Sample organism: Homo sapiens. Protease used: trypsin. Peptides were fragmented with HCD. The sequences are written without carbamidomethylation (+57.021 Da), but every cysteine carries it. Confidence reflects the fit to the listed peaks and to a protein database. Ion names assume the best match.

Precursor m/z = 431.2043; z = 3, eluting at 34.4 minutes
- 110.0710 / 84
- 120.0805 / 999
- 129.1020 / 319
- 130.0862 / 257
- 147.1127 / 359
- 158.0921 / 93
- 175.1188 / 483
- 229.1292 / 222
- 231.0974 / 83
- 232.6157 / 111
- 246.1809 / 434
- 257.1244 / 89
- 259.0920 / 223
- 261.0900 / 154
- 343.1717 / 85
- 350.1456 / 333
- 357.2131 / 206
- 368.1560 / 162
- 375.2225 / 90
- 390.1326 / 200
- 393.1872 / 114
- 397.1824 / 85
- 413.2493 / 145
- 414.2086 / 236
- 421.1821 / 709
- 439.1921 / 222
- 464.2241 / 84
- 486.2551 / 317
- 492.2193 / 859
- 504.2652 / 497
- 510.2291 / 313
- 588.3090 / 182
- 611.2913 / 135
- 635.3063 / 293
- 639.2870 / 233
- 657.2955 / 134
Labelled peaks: 147.11 (y1+ +K), 246.18 (y2+ +V), 375.22 (y3+ +E), 504.27 (y4+ +E), 635.31 (y5+ +M), 231.10 (b2+ +ET), 368.16 (b3+ +H), 439.19 (b4+ +A), 510.23 (b5+ +A), 657.30 (b6+ +F), 129.10 (y1-H2O+), 130.09 (y1-NH3+), 357.21 (y3-H2O+), 486.26 (y4-H2O+), 350.15 (b3-H2O+), 421.18 (b4-H2O+), 492.22 (b5-H2O+), 639.29 (b6-H2O+), 259.09 (EE internal), 261.09 (ME internal), 390.13 (MEE internal), 110.07 (imm H), 120.08 (imm F)
First choice: ETHAAFMEEVK
Probability: 99%
Modified residues: none
Formula: C56H86N14O19S
Monoisotopic mass: 1290.5914 Da
Intensity explained: 78%
Backbone bonds with an ion: 9 of 10
From protein: Dystrophin-related protein 2 (DRP2, Q13474)
Residues: 143-153
Organism: Homo sapiens
Neutral mass: 1290.591 Da
Residues whose order the peaks leave open: E1-T2